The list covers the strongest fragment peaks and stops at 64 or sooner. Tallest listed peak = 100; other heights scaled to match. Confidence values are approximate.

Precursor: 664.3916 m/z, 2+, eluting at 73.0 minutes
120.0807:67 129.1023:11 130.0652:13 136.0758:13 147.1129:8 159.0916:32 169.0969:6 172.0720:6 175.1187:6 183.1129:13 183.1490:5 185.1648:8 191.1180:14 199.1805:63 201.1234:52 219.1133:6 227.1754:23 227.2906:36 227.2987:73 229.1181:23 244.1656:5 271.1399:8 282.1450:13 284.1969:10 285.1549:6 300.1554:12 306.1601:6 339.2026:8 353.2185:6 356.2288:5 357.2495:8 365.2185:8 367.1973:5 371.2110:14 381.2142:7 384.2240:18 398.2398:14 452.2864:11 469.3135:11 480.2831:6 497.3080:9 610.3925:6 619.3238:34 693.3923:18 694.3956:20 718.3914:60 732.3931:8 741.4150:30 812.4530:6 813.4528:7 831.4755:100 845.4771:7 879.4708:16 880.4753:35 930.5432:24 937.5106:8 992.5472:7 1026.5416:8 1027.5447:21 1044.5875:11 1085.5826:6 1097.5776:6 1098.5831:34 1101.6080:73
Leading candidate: not identified

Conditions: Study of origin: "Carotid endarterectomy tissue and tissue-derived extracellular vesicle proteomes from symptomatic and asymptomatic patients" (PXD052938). Source species: Homo sapiens. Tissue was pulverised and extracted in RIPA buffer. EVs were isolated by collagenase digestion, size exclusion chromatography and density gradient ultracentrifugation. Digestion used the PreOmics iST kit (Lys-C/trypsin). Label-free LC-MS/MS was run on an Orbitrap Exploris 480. The digest was prepared with trypsin. Spectra were acquired by HCD fragmentation; the instrument was Orbitrap Exploris 480.